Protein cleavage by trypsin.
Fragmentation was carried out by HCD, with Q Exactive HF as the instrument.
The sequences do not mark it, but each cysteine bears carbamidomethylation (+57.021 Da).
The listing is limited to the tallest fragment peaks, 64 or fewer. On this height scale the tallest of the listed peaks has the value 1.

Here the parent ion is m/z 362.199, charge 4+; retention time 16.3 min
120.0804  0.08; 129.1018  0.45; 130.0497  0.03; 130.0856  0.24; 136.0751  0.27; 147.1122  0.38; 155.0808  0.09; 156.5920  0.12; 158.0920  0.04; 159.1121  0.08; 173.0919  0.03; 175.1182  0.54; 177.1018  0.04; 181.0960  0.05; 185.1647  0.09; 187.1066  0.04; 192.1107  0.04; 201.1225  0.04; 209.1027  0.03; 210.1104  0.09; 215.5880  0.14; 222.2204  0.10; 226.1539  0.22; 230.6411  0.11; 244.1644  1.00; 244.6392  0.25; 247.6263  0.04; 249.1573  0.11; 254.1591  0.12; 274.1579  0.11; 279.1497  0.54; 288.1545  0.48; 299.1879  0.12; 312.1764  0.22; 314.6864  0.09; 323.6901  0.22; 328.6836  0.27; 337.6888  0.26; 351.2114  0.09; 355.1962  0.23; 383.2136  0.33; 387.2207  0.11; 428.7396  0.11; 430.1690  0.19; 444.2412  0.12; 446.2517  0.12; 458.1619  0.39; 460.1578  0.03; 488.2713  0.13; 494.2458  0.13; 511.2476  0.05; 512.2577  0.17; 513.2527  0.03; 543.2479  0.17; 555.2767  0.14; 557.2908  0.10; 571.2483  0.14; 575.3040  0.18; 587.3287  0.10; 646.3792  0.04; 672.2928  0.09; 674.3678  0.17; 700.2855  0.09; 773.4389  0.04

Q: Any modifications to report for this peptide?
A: No reportable modification.

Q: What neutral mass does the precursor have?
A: Evaluating 4 × (m/z − 1.00728) gives 1444.767 Da.

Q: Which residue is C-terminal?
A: Residue: lysine (K).

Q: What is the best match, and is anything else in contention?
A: {"RPPHSVVTQAEPK": "99%"}

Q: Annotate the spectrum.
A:
y1-H2O: 129.1018
y1-NH3: 130.0856
y1: 147.1122
y3^2+: 187.1066
internal VT: 201.1225
y2-H2O: 226.1539
y2: 244.1644
b4^2+: 244.6392
b2: 254.1591
b5-H2O^2+: 279.1497
b5^2+: 288.1545
b6-H2O^2+: 328.6836
b6^2+: 337.6888
b3: 351.2114
y3-H2O: 355.1962
b7^2+: 387.2207
b8-H2O^2+: 428.7396
y4: 444.2412
b4: 488.2713
y5-NH3: 555.2767
b5-H2O: 557.2908
b5: 575.3040
a6: 646.3792
b6: 674.3678
b7: 773.4389